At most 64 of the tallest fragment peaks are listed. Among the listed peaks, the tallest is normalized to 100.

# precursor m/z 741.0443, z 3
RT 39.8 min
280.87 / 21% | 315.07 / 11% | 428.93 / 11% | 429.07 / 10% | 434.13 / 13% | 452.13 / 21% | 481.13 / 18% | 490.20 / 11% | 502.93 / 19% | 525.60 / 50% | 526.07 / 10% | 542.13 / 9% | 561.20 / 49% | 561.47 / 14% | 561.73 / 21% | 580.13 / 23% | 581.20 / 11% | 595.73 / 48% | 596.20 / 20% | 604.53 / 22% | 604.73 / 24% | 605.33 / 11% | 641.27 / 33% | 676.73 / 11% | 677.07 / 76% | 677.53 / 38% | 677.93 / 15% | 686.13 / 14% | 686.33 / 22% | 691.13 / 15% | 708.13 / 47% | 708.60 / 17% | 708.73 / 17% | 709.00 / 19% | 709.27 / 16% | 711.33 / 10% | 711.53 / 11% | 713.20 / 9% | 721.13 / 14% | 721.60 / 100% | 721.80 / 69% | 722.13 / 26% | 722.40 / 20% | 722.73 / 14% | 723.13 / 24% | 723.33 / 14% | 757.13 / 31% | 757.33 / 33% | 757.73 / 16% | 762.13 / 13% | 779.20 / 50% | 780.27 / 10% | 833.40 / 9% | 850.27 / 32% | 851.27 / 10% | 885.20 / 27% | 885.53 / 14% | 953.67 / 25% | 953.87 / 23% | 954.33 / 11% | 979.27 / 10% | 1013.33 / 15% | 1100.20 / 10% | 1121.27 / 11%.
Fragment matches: 315.07 is y3 | 452.13 is y4 | 561.20 is b9++ | 580.13 is y5 | 581.20 is y5 iso1 | 595.73 is b10-H2O++ | 604.73 is b10++ | 686.33 is b11++ | 691.13 is y6-NH3 or b4-NH3 | 708.13 is y6 or b4 | 721.60 is y14++ or b12++ | 757.13 is y15++ or b13++ | 779.20 is y7 or b5 | 850.27 is y8 | 851.27 is y8 iso1 | 885.20 is b15++ | 953.87 is b16++ | 979.27 is b7 | 1013.33 is y9 | 1100.20 is y10 | 1121.27 is b9
Leading candidate: [+304.2071]-TQSSASLAASYAAQQHPQA - confident
Mods: a TMTpro tag on the N-terminus
Formula: C88[13C]7H150N26[15N]2O33
Precursor error: +0.7 ppm
Share of listed intensity explained: 41%
Bond coverage: 7 of 18
Protein match: RNA-binding protein 14 (RBM14, Q96PK6)
Residues: 518-536
Organism: Homo sapiens
Neutral mass: 2220.111 Da
Specificity: one end was not made by the enzyme

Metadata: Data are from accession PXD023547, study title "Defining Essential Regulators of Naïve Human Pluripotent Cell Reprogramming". Source organism: Homo sapiens. Experimental condition: material: pluripotent stem cell chromatin; extract: anti-PCGF3+5 chromatin immunoprecipitation (RIME). Proteolysis was carried out with trypsin. The fragmentation method was CID, and the measurements were made on Orbitrap Fusion Lumos. Fragment m/z values are accurate only to about 0.5.